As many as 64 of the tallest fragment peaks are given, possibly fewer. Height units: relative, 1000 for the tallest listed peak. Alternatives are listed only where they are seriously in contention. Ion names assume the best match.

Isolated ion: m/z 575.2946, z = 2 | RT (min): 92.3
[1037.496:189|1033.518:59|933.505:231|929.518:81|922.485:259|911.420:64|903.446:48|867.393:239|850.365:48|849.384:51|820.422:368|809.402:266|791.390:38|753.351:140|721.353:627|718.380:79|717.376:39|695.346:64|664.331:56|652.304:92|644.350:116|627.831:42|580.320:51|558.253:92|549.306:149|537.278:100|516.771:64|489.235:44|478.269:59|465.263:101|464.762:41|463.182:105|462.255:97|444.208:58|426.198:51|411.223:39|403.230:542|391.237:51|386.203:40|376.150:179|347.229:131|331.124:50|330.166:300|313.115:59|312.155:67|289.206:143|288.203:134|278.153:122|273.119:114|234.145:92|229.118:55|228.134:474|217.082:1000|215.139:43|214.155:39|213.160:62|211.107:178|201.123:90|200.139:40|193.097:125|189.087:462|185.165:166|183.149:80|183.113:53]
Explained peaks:
278.15	y2
391.24	y3
478.27	y4
549.31	y5
664.33	y6
721.35	y7
820.42	y8
933.51	y9
217.08	b2
330.17	b3
312.16	b3-H2O
411.22	b4-H2O
189.09	a2
331.12	int GDAS
Call: SELVGDASLMK, near certain
PTMs: none; Elemental formula: C48H84N12O18S; Calculated monoisotopic mass: 1148.5747 Da; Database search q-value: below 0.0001; Measured neutral mass: 1148.575 Da
Apparently also in the isolation window: VQISPYDLSK/2 at m/z 575.31, with b2 228.13, y2 234.15, y3 347.23, y4 462.26, y7 809.40, y8 922.49

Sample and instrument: The sample derives from Chlorobaculum tepidum TLS. Protease for the digest: trypsin. Fragment ions were generated by HCD.